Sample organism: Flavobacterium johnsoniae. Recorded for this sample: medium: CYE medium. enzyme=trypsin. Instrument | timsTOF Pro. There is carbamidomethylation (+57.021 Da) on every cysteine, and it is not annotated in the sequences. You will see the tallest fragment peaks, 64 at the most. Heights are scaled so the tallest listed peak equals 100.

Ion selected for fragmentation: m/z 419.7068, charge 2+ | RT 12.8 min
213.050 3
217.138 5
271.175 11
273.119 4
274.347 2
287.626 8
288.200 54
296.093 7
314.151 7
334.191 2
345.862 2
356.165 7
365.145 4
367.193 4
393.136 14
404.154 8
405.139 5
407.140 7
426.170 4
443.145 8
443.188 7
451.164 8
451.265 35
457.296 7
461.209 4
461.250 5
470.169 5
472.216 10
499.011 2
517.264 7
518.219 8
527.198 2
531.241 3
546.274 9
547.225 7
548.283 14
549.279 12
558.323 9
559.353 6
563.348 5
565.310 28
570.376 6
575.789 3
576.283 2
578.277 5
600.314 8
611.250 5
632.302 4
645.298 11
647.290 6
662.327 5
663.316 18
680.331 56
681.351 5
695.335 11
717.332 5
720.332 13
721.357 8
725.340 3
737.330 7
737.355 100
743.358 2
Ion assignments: [(271.175, "y2-NH3"), (288.200, "y2"), (393.136, "int DNY"), (451.265, "y3"), (548.283, "y4-NH3"), (565.310, "y4"), (662.327, "y5-H2O"), (663.316, "y5-NH3"), (680.331, "y5"), (720.332, "y6-NH3"), (737.355, "y6")]
Shortlist: {"TGDNYIR": 0.99}
Modified residues: none | Neutral mass: 837.399 Da | Termini: one end was not made by the enzyme | Stretches of unproven order: I6-R7